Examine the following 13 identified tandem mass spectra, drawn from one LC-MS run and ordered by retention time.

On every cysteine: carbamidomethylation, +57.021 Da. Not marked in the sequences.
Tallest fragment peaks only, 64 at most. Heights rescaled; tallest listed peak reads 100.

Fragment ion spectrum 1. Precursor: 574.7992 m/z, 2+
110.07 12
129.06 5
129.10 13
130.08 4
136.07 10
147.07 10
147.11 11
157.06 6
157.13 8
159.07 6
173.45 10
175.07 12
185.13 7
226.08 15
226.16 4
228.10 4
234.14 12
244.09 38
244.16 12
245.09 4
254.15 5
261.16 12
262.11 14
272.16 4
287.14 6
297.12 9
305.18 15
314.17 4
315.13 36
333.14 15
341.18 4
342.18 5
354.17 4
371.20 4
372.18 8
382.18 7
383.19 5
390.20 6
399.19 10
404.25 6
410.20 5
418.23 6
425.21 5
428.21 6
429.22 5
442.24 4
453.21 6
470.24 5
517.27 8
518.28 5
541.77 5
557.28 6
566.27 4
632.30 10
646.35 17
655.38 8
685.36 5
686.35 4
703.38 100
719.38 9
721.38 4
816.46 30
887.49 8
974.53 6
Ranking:
  SSSALGAGNVASK: confident, 99%
Modifications: none
Intensity explained: 59%
Precursor neutral mass: 1147.584 Da
Matched peaks: y8 at 703.38, b3-H2O at 244.09, b4-H2O at 315.13, y9 at 816.46, y7 at 646.35, b4 at 333.14, y3 at 305.18, y1-H2O at 129.10, b2 at 175.07, y2 at 234.14, y1 at 147.11, a2 at 147.07, internal AL-CO at 157.13, y10 at 887.49, internal AL at 185.13, b2-H2O at 157.06, y11 at 974.53, y4 at 404.25, b5-H2O at 428.21, internal SA at 159.07, internal GA at 129.06, internal AGNV at 342.18, y8-H2O at 685.36, y8-NH3 at 686.35, y1-NH3 at 130.08

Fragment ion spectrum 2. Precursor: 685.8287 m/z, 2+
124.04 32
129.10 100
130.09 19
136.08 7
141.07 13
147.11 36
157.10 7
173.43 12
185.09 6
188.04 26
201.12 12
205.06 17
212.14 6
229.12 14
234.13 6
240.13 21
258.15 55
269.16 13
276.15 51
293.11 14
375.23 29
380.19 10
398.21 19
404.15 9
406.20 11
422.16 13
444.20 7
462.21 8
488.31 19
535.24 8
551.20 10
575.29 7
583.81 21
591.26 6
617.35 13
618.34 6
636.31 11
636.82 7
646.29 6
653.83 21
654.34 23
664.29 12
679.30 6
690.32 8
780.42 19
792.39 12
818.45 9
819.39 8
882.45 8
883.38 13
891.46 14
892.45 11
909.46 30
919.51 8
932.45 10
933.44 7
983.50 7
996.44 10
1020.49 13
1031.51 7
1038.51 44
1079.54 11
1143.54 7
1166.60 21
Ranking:
  GM[+15.9949]KEEYELVEK: confident, 99%
Modifications: oxidation on M2
Intensity explained: 72%
Precursor neutral mass: 1369.643 Da
Matched peaks: y1-H2O at 129.10, y2-H2O at 258.15, y2 at 276.15, y8 at 1038.51, y1 at 147.11, y7 at 909.46, y3 at 375.23, p-CH4SO++ iso1 at 654.34, y9++ at 583.81, p-CH4SO++ at 653.83, y9 at 1166.60, y4 at 488.31, y1-NH3 at 130.09, b4-CH4SO at 398.21, y6 at 780.42, b2 at 205.06, internal VE at 229.12, y7-H2O at 891.46, internal EY at 293.11, y5 at 617.35, y8-H2O at 1020.49, b2-CH4SO at 141.07, b3-CH4SO at 269.16, internal EEY at 422.16, internal VE-CO at 201.12, y7-NH3 at 892.45, internal YEL at 406.20, internal EEYE at 551.20, b8 at 996.44, internal EEY-H2O at 404.15, internal EYEL at 535.24, b4 at 462.21, y9-NH3++ at 575.29, b9-CH4SO at 1031.51, b4-H2O at 444.20, imm. Y at 136.08

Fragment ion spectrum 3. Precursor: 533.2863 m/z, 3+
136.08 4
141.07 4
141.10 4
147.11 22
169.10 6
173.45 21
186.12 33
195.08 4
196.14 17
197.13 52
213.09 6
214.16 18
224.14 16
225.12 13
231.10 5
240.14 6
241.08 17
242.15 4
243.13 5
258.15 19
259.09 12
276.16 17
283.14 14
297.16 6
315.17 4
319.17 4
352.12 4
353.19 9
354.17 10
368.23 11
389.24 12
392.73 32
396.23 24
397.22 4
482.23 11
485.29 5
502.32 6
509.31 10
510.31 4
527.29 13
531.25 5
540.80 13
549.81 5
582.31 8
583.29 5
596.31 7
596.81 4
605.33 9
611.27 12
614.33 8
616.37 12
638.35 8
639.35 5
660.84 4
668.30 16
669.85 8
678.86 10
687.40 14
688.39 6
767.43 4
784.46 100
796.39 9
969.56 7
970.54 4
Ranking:
  QLEEEGKPANIIEK: confident, 99%
Modifications: none
Intensity explained: 77%
Precursor neutral mass: 1596.837 Da
Matched peaks: y7 at 784.46, internal GK at 186.12, y7++ at 392.73, internal PANI at 396.23, y1 at 147.11, y2-H2O at 258.15, a2 at 214.16, internal EE-H2O at 241.08, y2 at 276.16, b2-H2O at 224.14, b6-H2O at 668.30, internal PAN at 283.14, y6 at 687.40, b2-NH3 at 225.12, p-H2O+++ at 527.29, y10-H2O++ at 540.80, internal EE at 259.09, y3 at 389.24, b5-H2O at 611.27, y5 at 616.37, b4-H2O at 482.23, b3-NH3 at 354.17, y12++ at 678.86, internal PANII at 509.31, y11-H2O++ at 605.33, b7-H2O at 796.39, b3-H2O at 353.19, y12-H2O++ at 669.85, internal PANIIE at 638.35, y11++ at 614.33, y9 at 969.56, b11-H2O++ at 596.31, internal EGK-H2O at 297.16, internal PA at 169.10, y4 at 502.32, internal EE-CO at 231.10, internal LE at 243.13, y9++ at 485.29, y10++ at 549.81, y7-NH3 at 767.43, b2 at 242.15, internal EGK at 315.17, b11-NH3++ at 596.81, internal PA-CO at 141.10

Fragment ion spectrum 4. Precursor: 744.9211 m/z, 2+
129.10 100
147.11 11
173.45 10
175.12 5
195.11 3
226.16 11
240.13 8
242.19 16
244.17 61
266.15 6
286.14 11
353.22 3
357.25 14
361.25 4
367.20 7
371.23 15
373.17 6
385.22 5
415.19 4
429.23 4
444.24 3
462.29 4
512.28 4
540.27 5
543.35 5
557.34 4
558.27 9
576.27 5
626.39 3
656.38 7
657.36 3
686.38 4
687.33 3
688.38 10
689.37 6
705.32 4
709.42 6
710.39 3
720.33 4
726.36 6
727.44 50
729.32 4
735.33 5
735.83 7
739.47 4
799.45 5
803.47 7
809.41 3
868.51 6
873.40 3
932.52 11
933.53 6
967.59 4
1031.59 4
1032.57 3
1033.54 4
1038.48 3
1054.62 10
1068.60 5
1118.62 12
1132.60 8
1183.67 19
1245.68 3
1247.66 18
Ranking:
  IKESVELM[+15.9949]SVLPK: confident, 99%
Modifications: oxidation on M8
Intensity explained: 64%
Precursor neutral mass: 1487.828 Da
Matched peaks: y1-H2O at 129.10, y2 at 244.17, y11-CH4SO at 1183.67, y11 at 1247.66, b2 at 242.19, b3 at 371.23, y3 at 357.25, y10 at 1118.62, y1 at 147.11, y8 at 932.52, y2-H2O at 226.16, y12++ at 688.38, y10-CH4SO at 1054.62, b10 at 1132.60, y12-CH4SO++ at 656.38, y7 at 803.47, y8-CH4SO at 868.51, y5 at 543.35, b7 at 799.45, b10-CH4SO at 1068.60, b6 at 686.38, y9 at 1031.59, b5 at 557.34, b9 at 1033.54, y9-CH4SO at 967.59, y7-CH4SO at 739.47, b3-H2O at 353.22, b11 at 1245.68, internal KESV at 444.24, y6-CH4SO at 626.39

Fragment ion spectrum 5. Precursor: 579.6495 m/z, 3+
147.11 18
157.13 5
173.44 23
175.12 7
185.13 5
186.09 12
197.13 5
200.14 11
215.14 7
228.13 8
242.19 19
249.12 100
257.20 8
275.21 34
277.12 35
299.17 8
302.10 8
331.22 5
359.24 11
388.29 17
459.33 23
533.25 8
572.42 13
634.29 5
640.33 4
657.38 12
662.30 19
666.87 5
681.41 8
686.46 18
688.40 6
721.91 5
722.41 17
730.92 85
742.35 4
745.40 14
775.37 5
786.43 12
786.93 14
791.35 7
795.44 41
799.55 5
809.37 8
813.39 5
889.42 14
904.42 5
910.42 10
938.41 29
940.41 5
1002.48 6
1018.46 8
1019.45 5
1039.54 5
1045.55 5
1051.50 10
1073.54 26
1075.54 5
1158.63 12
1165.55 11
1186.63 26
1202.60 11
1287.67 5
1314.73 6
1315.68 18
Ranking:
  FEFNRDELNLALKK: confident, 99%
Modifications: none
Intensity explained: 64%
Precursor neutral mass: 1735.927 Da
Matched peaks: a2 at 249.12, y12++ at 730.92, y13++ at 795.44, b2 at 277.12, y2 at 275.21, b7 at 938.41, y4 at 459.33, internal LK at 242.19, y1 at 147.11, y6 at 686.46, y3 at 388.29, y12-NH3++ at 722.41, y13-NH3++ at 786.93, y5 at 572.42, y11++ at 657.38, y13-H2O++ at 786.43, internal LN-CO at 200.14, b9 at 1165.55, b8 at 1051.50, a7 at 910.42, internal LN at 228.13, internal NLA at 299.17, b6 at 809.37, y2-H2O at 257.20, internal FNRD at 533.25, b6-H2O at 791.35, y7 at 799.55, y12-H2O++ at 721.91

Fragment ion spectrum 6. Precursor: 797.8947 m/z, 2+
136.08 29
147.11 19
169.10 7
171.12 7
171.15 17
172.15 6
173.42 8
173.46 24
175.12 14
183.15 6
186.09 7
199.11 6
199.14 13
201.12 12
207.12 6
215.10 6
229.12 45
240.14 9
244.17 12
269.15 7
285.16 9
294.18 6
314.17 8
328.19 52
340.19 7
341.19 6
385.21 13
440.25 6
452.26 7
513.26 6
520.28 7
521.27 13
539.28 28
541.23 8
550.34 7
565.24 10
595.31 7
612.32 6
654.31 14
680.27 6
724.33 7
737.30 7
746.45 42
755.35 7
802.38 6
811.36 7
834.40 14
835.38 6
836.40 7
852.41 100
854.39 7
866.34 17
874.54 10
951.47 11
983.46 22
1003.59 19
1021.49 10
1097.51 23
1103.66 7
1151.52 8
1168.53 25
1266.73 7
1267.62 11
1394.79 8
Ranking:
  IDVVANMPTDSGTFK: confident, 99%
Modifications: none
Intensity explained: 57%
Precursor neutral mass: 1593.775 Da
Matched peaks: y8 at 852.41, b3 at 328.19, b2 at 229.12, y5 at 539.28, y11 at 1168.53, y10 at 1097.51, y9 at 983.46, y1 at 147.11, internal VV-CO at 171.15, y8-H2O at 834.40, y6 at 654.31, internal DVVA at 385.21, y5-H2O at 521.27, internal VV at 199.14, a2 at 201.12, y12 at 1267.62, internal VAN at 285.16, y11-NH3 at 1151.52, internal DVV at 314.17, internal AN at 186.09, y4 at 452.26, y7 at 755.35, b6-NH3 at 595.31, internal PT at 199.11, y2 at 294.18, y8-NH3 at 835.38, internal DV at 215.10

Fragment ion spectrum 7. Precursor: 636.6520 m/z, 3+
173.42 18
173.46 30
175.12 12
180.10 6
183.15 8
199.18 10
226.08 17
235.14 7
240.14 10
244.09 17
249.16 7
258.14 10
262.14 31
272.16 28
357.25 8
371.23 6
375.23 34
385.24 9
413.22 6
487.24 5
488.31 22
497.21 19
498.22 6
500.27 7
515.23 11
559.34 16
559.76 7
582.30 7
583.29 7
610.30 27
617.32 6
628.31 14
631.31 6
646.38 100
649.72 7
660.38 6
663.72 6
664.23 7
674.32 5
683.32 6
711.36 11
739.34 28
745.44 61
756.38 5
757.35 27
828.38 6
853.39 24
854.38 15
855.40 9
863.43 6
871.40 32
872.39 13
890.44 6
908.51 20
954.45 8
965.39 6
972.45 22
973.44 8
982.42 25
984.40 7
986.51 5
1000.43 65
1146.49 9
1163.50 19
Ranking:
  ENDRIENEYVSALLDK: confident, 99%
Modifications: none
Intensity explained: 67%
Precursor neutral mass: 1906.934 Da
Matched peaks: y6 at 646.38, b8 at 1000.43, y7 at 745.44, y3 at 375.23, b7 at 871.40, y2 at 262.14, internal SAL at 272.16, b6-H2O at 739.34, b6 at 757.35, b5-H2O at 610.30, b8-H2O at 982.42, b7-H2O at 853.39, y4 at 488.31, y8 at 908.51, b9 at 1163.50, b4-H2O at 497.21, b2 at 244.09, b2-H2O at 226.08, y5 at 559.34, b7-NH3 at 854.38, b5 at 628.31, b4 at 515.23, internal VSA at 258.14, internal VSA-H2O at 240.14, internal VSAL at 371.23

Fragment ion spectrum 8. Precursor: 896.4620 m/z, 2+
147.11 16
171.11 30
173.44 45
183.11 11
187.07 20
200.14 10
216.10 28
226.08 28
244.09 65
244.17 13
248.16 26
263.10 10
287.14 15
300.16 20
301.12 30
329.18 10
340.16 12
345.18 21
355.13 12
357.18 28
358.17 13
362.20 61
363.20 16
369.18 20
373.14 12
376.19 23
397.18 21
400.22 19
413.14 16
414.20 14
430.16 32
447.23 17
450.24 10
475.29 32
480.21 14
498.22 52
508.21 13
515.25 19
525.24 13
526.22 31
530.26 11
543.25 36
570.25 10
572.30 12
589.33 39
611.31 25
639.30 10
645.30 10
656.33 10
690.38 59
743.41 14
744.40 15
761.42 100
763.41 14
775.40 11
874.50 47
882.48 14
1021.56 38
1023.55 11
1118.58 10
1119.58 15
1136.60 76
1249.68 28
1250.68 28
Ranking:
  IGENEIDFIATNINTK: confident, 99%
Modifications: none
Intensity explained: 72%
Precursor neutral mass: 1790.909 Da
Matched peaks: y7 at 761.42, y10 at 1136.60, internal EN at 244.09, y3 at 362.20, y6 at 690.38, y8 at 874.50, y5 at 589.33, y9 at 1021.56, b5 at 543.25, y4 at 475.29, internal GENE at 430.16, b2 at 171.11, internal GEN at 301.12, y11 iso1 at 1250.68, internal NEI at 357.18, internal EN-H2O at 226.08, internal TN at 216.10, y11 at 1249.68, y2 at 248.16, internal IDF at 376.19, y3-NH3 at 345.18, b4-NH3 at 397.18, internal GE at 187.07, b3 at 300.16, a5 at 515.25, internal IATN at 400.22, y1 at 147.11, internal ATN at 287.14, y10-NH3 at 1119.58, y7-NH3 at 744.40, b4 at 414.20, y7-H2O at 743.41, b5-H2O at 525.24, y5-NH3 at 572.30, internal TNI at 329.18, internal DF at 263.10, b6-NH3 at 639.30, b6 at 656.33, y10-H2O at 1118.58

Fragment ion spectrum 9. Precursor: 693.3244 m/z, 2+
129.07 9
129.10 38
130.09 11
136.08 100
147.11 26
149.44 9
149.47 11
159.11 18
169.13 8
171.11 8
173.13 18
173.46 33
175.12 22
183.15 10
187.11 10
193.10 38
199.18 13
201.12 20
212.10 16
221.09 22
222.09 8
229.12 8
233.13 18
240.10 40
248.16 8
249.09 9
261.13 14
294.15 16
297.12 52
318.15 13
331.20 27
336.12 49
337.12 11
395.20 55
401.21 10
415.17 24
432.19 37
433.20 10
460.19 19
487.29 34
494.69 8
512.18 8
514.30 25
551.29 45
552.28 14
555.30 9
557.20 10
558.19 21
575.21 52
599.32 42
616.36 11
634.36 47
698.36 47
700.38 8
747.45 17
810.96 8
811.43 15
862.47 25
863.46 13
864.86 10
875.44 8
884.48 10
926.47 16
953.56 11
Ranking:
  [-17.0265]-QQGYDIFGVTM[+15.9949]K: confident, 99%
Modifications: cyclisation to pyroglutamate on the N-terminus and oxidation on M11
Intensity explained: 60%
Precursor neutral mass: 1384.634 Da
Matched peaks: imm. Y at 136.08, y3 at 395.20, b3 at 297.12, b5 at 575.21, internal GYD at 336.12, y6 at 698.36, y6-CH4SO at 634.36, y5 at 551.29, b2 at 240.10, y1-H2O at 129.10, a4 at 432.19, y5-CH4SO at 487.29, y3-CH4SO at 331.20, y1 at 147.11, y8-CH4SO at 862.47, b5-NH3 at 558.19, b4 at 460.19, y7-CH4SO at 747.45, y2 at 294.15, y8 at 926.47, a2 at 212.10, y7 at 811.43, y1-NH3 at 130.09, b5-H2O at 557.20, b2-H2O at 222.09

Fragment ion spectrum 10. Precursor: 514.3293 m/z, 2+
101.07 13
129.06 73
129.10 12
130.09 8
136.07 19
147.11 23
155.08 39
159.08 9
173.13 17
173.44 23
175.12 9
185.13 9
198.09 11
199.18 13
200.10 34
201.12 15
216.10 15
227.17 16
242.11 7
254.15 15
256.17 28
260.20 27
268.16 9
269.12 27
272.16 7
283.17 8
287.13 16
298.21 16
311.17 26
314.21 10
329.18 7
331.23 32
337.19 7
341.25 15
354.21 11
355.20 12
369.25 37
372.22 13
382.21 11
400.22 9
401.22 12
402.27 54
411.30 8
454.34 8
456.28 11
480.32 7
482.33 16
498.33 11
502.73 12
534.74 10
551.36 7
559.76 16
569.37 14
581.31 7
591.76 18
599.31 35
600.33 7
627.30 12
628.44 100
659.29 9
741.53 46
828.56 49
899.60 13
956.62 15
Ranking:
  AGASLILAALK: confident, 99%
Modifications: none
Intensity explained: 65%
Precursor neutral mass: 1026.644 Da
Matched peaks: y6 at 628.44, b2 at 129.06, y4 at 402.27, y8 at 828.56, y7 at 741.53, internal ILAA at 369.25, b3 at 200.10, y3 at 331.23, internal LAA at 256.17, b4-H2O at 269.12, y2 at 260.20, y1 at 147.11, internal ILA at 298.21, internal LI at 227.17, b4 at 287.13, internal ASL-H2O at 254.15, y10 at 956.62, internal GAS at 216.10, a2 at 101.07, y9 at 899.60, a5 at 372.22, internal LI-CO at 199.18, y1-H2O at 129.10, internal GAS-H2O at 198.09, y5-NH3 at 498.33, b5-H2O at 382.21, y3-NH3 at 314.21, b5 at 400.22, internal LA at 185.13, internal AS at 159.08, internal LILA at 411.30, y1-NH3 at 130.09, internal ASL at 272.16, internal GASL at 329.18

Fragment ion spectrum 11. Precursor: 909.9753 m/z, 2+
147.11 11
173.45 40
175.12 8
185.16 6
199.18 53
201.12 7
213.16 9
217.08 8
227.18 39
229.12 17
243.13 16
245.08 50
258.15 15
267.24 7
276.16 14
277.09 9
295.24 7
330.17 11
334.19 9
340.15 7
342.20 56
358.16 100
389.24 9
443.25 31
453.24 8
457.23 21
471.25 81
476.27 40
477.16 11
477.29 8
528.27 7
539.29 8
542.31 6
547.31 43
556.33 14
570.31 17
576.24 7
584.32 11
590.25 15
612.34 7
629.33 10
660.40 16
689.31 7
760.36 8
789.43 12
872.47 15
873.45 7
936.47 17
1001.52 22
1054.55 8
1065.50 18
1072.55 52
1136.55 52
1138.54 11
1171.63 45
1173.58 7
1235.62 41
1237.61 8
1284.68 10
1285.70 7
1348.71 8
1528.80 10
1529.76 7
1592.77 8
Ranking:
  ILDEIVAEM[+15.9949]EIASLEK: confident, 99%
Modifications: oxidation on M9
Intensity explained: 79%
Precursor neutral mass: 1817.936 Da
Matched peaks: internal LDE at 358.16, b4 at 471.25, b3 at 342.20, a2 at 199.18, y10 at 1136.55, y10-CH4SO at 1072.55, internal DE at 245.08, y11-CH4SO at 1171.63, y5 at 547.31, y11 at 1235.62, y4 at 476.27, b2 at 227.18, a4 at 443.25, y9-CH4SO at 1001.52, internal DEIV at 457.23, y9 at 1065.50, internal LD at 229.12, y8 at 936.47, internal EI at 243.13, y6 at 660.40, y2-H2O at 258.15, a5 at 556.33, y2 at 276.16, y7 at 789.43, b5 at 584.32, y1 at 147.11, internal AEM[+15.9949]E at 477.16, internal SLE at 330.17, y3 at 389.24, internal IV at 213.16, internal EM[+15.9949] at 277.09, y14 at 1592.77, y12 at 1348.71, internal DE-CO at 217.08, b4-H2O at 453.24, internal SL at 201.12, internal LDE-H2O at 340.15, internal IV-CO at 185.16

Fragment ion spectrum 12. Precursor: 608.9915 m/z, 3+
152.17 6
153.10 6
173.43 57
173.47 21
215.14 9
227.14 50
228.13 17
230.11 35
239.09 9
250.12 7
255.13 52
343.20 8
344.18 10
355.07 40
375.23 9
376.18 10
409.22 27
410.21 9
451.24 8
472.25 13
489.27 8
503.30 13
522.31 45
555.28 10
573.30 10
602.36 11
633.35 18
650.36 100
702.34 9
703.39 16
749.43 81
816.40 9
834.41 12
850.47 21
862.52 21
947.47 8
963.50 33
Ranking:
  TQLETFNELVQLSRF: fairly confident, 90%
Modifications: none
Intensity explained: 49%
Precursor neutral mass: 1823.953 Da
Matched peaks: y5 at 650.36, y6 at 749.43, y4 at 522.31, b2 at 230.11, y3 at 409.22, y7 at 862.52, y5-NH3 at 633.35, internal VQ at 228.13, b7 at 834.41, b5 at 573.30, b5-H2O at 555.28, b6-H2O at 702.34, b7-H2O at 816.40, b3 at 343.20

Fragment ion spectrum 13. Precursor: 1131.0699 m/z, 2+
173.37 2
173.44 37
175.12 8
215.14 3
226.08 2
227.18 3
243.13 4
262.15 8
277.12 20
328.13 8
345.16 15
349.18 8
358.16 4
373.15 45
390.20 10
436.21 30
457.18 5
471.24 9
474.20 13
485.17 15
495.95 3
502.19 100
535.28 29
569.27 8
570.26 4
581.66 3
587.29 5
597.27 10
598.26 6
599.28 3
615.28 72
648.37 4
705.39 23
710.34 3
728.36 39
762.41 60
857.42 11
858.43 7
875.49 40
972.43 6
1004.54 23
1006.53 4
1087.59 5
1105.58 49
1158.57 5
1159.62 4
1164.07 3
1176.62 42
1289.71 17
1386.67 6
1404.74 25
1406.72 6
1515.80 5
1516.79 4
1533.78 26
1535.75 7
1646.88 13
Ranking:
  [-17.0265]-QNFELLEDLATEIGGIVSSSR: confident, 99%
Modifications: cyclisation to pyroglutamate on the N-terminus
Intensity explained: 87%
Precursor neutral mass: 2260.125 Da
Matched peaks: b4 at 502.19, b5 at 615.28, y8 at 762.41, y11 at 1105.58, b3 at 373.15, y12 at 1176.62, y9 at 875.49, b6 at 728.36, y4 at 436.21, y5 at 535.28, y15 at 1533.78, y14 at 1404.74, y10 at 1004.54, y7 at 705.39, internal FE at 277.12, y13 at 1289.71, a3 at 345.16, b4-NH3 at 485.17, a4 at 474.20, y16 at 1646.88, b7 at 857.42, internal FEL at 390.20, b5-H2O at 597.27, internal LLED at 471.24, y2 at 262.15, y1 at 175.12, y3 at 349.18, b8 at 972.43, b5-NH3 at 598.26, b12 at 1386.67, y11-H2O at 1087.59, internal LED at 358.16, y6 at 648.37, y12-NH3 at 1159.62, b6-H2O at 710.34, internal LL at 227.18, b2 at 226.08

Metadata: Origin (species): Fusobacterium nucleatum subsp. nucleatum ATCC 23726. The study maps the RNA landscape of Fusobacterium nucleatum and tests the regulatory sRNA FoxI by proteomics. Total protein or outer membrane fractions were analysed from bacteria carrying an empty vector, a FoxI overexpression plasmid, or a plasmid expressing the mutant FoxI-3C, with a gel region of interest analysed. The protease used was trypsin. Instrument = Orbitrap Fusion; fragmentation = HCD.